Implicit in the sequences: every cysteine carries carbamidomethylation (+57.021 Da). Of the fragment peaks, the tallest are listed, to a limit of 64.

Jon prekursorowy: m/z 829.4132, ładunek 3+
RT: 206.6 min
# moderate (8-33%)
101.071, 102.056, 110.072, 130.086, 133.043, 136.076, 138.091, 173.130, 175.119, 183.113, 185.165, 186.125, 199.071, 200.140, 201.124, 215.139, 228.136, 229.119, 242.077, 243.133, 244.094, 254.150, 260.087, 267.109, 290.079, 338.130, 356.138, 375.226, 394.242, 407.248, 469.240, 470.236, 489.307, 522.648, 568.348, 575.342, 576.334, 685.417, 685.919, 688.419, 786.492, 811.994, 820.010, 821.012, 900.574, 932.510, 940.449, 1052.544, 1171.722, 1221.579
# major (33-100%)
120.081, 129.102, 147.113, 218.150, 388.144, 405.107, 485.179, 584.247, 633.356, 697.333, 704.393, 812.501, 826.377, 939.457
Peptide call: SMHEVIELLNVCEDLAGSTGLAK
Assignment confidence: near certain
Other possibilities: nothing close
Mods: only the fixed ones; Cleavages seen: 15 of 22; Measured neutral mass: 2485.218 Da; Order not shown by the fragments: S1-H3, N10-V11, C12-E13, D14-L15, T19-L21
Peak assignments: y1 147.113; y2 218.150; y5 489.307; y6 576.334; y7 633.356; y8 704.393; y10 932.510; y12 1221.579; b3 356.138; b4 485.179; b5 584.247; b6 697.333; b7 826.377; b8 939.457; b8^2 470.236; b9 1052.544; y1-H2O 129.102; y1-NH3 130.086; y2-H2O 200.140; y2-NH3 201.124; b3-H2O 338.130; int(IE-CO) 215.139; int(LN) 228.136; int(EV) 229.119; int(IE) 243.133; int(HE) 267.109; int(CE) 290.079; int(CED) 405.107; immonium E 102.056; immonium H 110.072; immonium C(cam) 133.043

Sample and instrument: Source organism: Homo sapiens. Sample details: strain: primary human umbilical vein endothelial cells (HUVEC); material: cells; extract: nuclear protein fraction; treatment: untreated control; method: Q Exactive, data-dependent label-free. Protease used: trypsin. The fragments were produced by HCD.